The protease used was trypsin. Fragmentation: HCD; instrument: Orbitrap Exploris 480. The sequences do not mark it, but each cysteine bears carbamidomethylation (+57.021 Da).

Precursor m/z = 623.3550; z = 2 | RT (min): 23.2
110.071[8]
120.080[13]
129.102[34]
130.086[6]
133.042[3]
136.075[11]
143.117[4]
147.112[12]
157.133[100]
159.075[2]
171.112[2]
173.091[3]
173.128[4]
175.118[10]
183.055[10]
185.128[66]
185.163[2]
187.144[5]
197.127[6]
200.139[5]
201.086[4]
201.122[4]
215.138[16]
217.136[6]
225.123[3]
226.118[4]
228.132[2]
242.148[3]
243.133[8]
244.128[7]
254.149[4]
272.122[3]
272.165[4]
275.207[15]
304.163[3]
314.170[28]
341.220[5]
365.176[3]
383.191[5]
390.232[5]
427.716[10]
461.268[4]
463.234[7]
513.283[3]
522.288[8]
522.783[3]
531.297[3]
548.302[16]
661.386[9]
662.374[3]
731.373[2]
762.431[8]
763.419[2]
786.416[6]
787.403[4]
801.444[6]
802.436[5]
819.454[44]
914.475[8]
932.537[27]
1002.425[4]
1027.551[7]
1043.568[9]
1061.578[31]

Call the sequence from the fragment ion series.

Precursor (2+) at m/z 623.3550: neutral mass 1244.695 Da.

y ions, from the C-terminus, starting at water plus a proton (19.018):
y1 147.112: +128.094 = K
y2 275.207: +128.095 = K
y3 390.232: +115.025 = D
y4 461.268: +71.036 = A
y5 548.302: +87.034 = S
y6 661.386: +113.084 = L/I
y7 762.431: +101.045 = T
y8 819.454: +57.023 = G
y9 932.537: +113.083 = L/I
y10 1061.578: +129.041 = E
Intact peptide (MH+) less the final y ion: 184.12 = a gap that may be A + L/I (this step gives no order)

Beginning at a proton (1.007), read the b ions from the N-terminus:
b2 185.128: +184.121 = a gap that may be A + L/I (this step gives no order)
b3 314.170: +129.042 = E

What the steps support is [184.121]ELGTLSADKK; they leave the rest open. Mass does not tell L from I, so L stands for either.

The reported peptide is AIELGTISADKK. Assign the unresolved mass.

The gap of 184.121 is AI, calculated 184.121.
Total: 1244.698 Da calculated, 1244.695 Da from the precursor.

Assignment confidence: confident
Ions assigned: a2 = 157.13; b2 = 185.13; y8 = 819.45; y1-H2O = 129.10; y10 = 1061.58; b3 = 314.17; y9 = 932.54; int. TI = 215.14; y5 = 548.30; y2 = 275.21; y1 = 147.11; y10-H2O = 1043.57; y6 = 661.39; y10-H2O++ = 522.29; int. IE = 243.13; y7 = 762.43; int. DK = 244.13; y1-NH3 = 130.09; y8-H2O = 801.44; int. TI-H2O = 197.13; y3 = 390.23; int. TI-CO = 187.14; int. IS = 201.12; y4 = 461.27; int. IS-CO = 173.13; int. LG-CO = 143.12; int. IE-H2O = 225.12; y10++ = 531.30; y10-NH3++ = 522.78; int. GT = 159.08; int. LG = 171.11